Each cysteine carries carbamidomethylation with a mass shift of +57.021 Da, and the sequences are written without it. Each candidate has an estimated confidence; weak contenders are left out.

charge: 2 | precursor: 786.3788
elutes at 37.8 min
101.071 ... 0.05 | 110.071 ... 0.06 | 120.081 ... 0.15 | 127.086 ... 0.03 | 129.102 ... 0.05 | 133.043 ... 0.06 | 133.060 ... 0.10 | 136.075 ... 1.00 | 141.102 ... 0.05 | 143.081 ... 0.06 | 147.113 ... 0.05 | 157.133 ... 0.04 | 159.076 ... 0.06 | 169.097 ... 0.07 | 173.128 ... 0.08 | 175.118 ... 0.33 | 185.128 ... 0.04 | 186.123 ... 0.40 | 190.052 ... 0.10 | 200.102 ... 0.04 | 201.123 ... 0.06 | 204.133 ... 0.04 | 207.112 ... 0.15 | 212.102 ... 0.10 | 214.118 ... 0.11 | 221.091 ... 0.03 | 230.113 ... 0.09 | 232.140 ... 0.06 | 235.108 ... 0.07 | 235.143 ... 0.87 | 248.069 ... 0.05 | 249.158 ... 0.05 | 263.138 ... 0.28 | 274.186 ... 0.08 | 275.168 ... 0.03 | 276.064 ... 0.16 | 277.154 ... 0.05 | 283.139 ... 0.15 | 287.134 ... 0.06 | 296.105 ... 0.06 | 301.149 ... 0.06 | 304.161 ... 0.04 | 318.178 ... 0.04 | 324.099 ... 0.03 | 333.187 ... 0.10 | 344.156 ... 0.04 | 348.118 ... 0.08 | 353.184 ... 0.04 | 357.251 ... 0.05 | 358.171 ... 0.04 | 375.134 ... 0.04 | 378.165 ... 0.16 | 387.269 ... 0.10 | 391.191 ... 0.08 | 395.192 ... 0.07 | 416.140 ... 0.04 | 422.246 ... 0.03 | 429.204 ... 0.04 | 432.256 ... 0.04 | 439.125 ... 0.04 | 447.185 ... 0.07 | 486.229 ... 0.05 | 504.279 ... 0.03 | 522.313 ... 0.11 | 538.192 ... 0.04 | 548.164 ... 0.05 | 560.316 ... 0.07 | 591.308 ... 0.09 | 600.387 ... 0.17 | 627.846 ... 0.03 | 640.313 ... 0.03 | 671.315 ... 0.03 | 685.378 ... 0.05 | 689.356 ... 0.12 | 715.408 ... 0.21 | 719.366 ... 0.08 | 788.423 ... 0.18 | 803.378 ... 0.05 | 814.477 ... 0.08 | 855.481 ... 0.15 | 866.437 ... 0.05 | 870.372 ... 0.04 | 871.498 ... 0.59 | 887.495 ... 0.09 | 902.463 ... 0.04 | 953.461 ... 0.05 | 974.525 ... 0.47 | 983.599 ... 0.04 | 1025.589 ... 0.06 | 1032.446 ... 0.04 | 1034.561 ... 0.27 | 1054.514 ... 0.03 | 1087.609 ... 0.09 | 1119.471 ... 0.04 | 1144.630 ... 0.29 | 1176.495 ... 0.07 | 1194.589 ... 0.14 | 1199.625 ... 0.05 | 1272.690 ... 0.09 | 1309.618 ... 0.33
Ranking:
1) YVDCYGVDNVLVR [0.99]
Modifications: only the fixed ones | Molecular formula: C69H106N18O22S | Observed mass: 1570.743 Da | Residues whose order the peaks leave open: Y1-V2, N9-V10
Ions assigned: 133.04: C(cam) immonium | 136.08: Y immonium | 175.12: y1 | 221.09: int. YG | 235.14: a2 | 248.07: int. DC-28 | 263.14: b2 | 274.19: y2 | 276.06: int. DC | 296.11: int. CY-28 | 324.10: int. CY | 375.13: int. VDC | 378.17: b3 | 387.27: y3 | 439.13: int. DCY | 538.19: b4 | 600.39: y5 | 715.41: y6 | 814.48: y7 | 871.50: y8 | 1034.56: y9 | 1194.59: y10 | 1309.62: y11
Probable co-eluting peptide: NVYEIHQMCETSFQSISER (3+, m/z 786.69): 214.12: b2 | 304.16: y2 | 391.19: y3 | 504.28: y4 | 591.31: y5 | 719.37: y6 | 866.44: y7 | 953.46: y8 | 1054.51: y9

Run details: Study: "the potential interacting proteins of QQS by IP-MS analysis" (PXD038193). Organism of origin: Arabidopsis thaliana. Proteolytic enzyme: trypsin. Peptides were fragmented with HCD and the spectra were recorded on LTQ.